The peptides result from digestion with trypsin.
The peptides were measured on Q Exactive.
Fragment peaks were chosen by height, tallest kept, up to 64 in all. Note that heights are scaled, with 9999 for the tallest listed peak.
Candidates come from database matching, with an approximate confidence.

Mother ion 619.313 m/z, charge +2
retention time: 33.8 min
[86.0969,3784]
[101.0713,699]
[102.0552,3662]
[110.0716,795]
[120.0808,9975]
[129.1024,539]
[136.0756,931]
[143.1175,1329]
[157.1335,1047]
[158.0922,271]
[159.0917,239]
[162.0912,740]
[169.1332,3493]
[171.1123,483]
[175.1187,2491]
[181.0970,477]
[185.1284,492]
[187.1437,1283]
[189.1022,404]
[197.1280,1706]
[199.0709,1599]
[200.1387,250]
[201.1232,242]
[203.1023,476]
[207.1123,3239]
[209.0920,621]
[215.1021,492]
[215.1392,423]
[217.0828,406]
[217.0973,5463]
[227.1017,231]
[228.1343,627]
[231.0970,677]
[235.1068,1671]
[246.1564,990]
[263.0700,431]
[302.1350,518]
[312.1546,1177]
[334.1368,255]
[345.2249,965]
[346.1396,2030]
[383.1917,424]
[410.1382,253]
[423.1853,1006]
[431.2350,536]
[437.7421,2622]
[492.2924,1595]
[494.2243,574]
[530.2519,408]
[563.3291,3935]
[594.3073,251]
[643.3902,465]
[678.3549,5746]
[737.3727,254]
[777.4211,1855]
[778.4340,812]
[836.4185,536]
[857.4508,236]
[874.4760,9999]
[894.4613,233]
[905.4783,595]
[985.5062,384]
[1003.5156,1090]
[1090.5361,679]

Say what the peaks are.
175.1187 y1 +R, 246.1564 y2 +A, 345.2249 y3 +V, 492.2924 y4 +F, 563.3291 y5 +A, 678.3549 y6 +D, 777.4211 y7 +V, 874.4760 y8 +P, 437.7421 y8(2+), 1003.5156 y9 +E, 235.1068 b2 +FS, 158.0922 y1-NH3, 857.4508 y8-NH3, 985.5062 y9-H2O, 217.0973 b2-H2O, 346.1396 b3-H2O, 207.1123 a2, 143.1175 internal VA-CO, 169.1332 internal PV-CO, 171.1123 internal VA, 197.1280 internal PV, 199.0709 internal SE-H2O, 209.0920 internal EP-H2O, 215.1021 internal VD, 217.0828 internal SE, 227.1017 internal EP, 312.1546 internal PVD, 334.1368 internal DAF, 383.1917 internal PVDA, 102.0552 E immonium, 120.0808 F immonium

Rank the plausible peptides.
FSEPVDAFVAR
Posterior probability: 0.99